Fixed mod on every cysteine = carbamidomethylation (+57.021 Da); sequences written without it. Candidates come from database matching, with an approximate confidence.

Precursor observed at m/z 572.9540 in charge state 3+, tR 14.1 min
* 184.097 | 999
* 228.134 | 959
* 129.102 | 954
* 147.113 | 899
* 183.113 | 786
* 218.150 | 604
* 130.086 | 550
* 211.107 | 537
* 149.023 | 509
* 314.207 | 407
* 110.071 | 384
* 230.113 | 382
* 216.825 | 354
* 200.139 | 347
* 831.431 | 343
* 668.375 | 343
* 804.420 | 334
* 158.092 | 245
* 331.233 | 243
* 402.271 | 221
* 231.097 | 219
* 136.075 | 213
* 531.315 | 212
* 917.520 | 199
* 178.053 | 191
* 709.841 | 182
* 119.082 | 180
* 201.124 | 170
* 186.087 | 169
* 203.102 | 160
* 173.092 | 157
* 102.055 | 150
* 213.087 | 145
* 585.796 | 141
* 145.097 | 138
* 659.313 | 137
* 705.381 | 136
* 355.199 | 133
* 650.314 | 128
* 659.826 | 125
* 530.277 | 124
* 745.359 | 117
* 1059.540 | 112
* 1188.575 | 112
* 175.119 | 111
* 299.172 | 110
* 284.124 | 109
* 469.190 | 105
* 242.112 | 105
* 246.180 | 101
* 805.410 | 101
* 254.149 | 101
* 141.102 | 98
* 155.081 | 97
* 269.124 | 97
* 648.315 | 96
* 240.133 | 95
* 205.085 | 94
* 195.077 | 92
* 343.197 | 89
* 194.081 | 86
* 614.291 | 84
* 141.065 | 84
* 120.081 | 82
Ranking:
#1 LNATEEK(succ)YHEALAK, probability 90%
Modifications: succinylation on K7
Elemental formula: C75H117N19O27
Theoretical neutral mass: 1715.8366 Da
Share of listed intensity explained: 62%
Order not shown by the fragments: L1-N2
Fragment matches: imm E 102.055; imm H 110.071; y1-H2O+ 129.102; y1-NH3+ 130.086; imm Y 136.075; int. AT-CO 145.097; y1+ 147.113; int. AT-H2O 155.081; int. NA-CO 158.092; int. AT 173.092; int. NA 186.087; a2+ 200.139; y2-NH3+ 201.124; int. TE-CO 203.102; b2-NH3+ 211.107; int. TE-H2O 213.087; y2+ 218.150; b2+ 228.134; int. TE 231.097; b3+ 299.172; y3-NH3+ 314.207; y3+ 331.233; y4+ 402.271; y8++ 530.277; y5+ 531.315; y9-H2O++ 585.796; y10-H2O++ 650.314; y10++ 659.313; y6+ 668.375; y11++ 709.841; y12++ 745.359; y7+ 831.431; y8+ 1059.540; y9+ 1188.575

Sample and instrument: Material from Mus musculus was analysed. Conditions of this sample: strain: C57BL/6; material: brain tissue; treatment: sham (saline injection); time: 3 days after surgery; extract: succinyllysine-enriched peptides. Proteins were digested with trypsin. Spectra were acquired by HCD fragmentation; the instrument was Q Exactive HF.